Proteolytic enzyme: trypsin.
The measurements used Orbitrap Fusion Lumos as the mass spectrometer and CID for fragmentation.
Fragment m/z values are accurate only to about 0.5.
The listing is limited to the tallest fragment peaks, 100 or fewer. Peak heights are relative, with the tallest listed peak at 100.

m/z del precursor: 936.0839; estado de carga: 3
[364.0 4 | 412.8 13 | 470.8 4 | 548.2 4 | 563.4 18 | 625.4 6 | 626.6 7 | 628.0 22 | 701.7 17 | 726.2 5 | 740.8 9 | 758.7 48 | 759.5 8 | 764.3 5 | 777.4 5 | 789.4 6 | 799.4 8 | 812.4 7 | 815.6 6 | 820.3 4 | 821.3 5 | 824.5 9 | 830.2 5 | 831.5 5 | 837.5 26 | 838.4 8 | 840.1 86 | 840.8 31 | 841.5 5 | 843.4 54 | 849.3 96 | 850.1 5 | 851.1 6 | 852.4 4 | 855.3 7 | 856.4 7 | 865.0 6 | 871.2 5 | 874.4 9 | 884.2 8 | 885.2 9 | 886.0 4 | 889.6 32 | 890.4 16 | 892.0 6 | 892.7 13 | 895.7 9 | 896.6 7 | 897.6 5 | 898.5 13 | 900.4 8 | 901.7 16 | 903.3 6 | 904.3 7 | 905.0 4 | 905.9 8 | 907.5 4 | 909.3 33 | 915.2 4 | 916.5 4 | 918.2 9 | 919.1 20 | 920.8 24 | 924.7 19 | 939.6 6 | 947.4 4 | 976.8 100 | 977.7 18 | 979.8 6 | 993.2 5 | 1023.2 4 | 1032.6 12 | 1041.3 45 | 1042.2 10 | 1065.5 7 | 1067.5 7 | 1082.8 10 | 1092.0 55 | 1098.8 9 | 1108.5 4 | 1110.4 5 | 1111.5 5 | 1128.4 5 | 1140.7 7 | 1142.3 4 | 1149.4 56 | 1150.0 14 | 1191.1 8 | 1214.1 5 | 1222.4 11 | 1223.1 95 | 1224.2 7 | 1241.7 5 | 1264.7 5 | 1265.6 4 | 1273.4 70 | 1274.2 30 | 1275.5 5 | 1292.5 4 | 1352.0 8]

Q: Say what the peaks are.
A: y4²⁺ (412.8); y7²⁺ (563.4); b5 (625.4); y8²⁺ (628.0); y9²⁺ (701.7); b6 (726.2); y10²⁺ (758.7); y4 (824.5); y11²⁺ (840.1); y19³⁺ (849.3); b7 (855.3); y12²⁺ (889.6); y5 (939.6); y14²⁺ (976.8); y15²⁺ (1041.3); b10 (1128.4); y17²⁺ (1149.4); y18²⁺ (1222.4); y19²⁺ (1273.4)

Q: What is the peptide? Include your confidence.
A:
1. NFTM(+15.99)DTESSVYNFEGEDYREK(+229.16) | 0.99